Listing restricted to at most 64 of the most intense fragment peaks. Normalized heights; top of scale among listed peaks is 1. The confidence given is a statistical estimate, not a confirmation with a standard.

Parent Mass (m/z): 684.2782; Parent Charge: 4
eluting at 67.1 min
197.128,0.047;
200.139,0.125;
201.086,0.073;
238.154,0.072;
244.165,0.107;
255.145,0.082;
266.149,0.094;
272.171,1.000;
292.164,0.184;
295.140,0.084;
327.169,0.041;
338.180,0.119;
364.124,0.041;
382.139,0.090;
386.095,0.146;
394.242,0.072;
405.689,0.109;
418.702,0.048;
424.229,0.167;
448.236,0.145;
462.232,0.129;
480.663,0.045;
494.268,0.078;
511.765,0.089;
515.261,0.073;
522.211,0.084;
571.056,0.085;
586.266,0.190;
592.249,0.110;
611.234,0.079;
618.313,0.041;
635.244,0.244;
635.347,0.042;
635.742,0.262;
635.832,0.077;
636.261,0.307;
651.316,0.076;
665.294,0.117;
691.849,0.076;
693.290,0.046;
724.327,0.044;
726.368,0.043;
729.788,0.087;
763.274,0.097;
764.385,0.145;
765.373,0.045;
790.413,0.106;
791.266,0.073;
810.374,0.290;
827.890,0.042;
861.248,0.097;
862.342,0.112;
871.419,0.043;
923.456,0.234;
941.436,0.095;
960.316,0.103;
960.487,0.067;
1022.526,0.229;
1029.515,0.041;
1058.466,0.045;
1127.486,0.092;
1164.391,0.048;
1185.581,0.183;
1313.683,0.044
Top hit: AKTDHGAEIVYKS(+79.97)PVVS(+79.97)GDT(+79.97)S(+79.97)PR (95%)
PTMs: phosphorylation on S13, phosphorylation on S17, phosphorylation on T20 and phosphorylation on S21 | Calculated mass: 2733.0891 Da | Precursor mass error: -2.0 ppm | Observed mass: 2733.084 Da
Annotated peaks: 272.171 = y2 | 200.139 = b2 | 810.374 = b8 | 405.689 = b8²⁺ | 923.456 = b9 | 462.232 = b9²⁺ | 1022.526 = b10 | 511.765 = b10²⁺ | 1185.581 = b11 | 1313.683 = b12 | 255.145 = y2-NH3 | 522.211 = y4-H3PO4 | 861.248 = y7-H3PO4 | 960.316 = y8-H3PO4 | 480.663 = y8-H3PO4²⁺ | 691.849 = b13-H3PO4²⁺ | 364.124 = internal S(+79.97)PV | 635.244 = internal PVVS(+79.97)GD

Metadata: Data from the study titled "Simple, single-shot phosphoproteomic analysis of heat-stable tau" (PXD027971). Species in the dataset: Macaca mulatta and Rattus norvegicus. Sample details: material: dorsolateral prefrontal cortex; time: 25.3 years of age; age group: aged; extract: heat-stable fraction, TiO2 phosphopeptide enrichment. Digested with trypsin. The spectra were recorded on Q Exactive.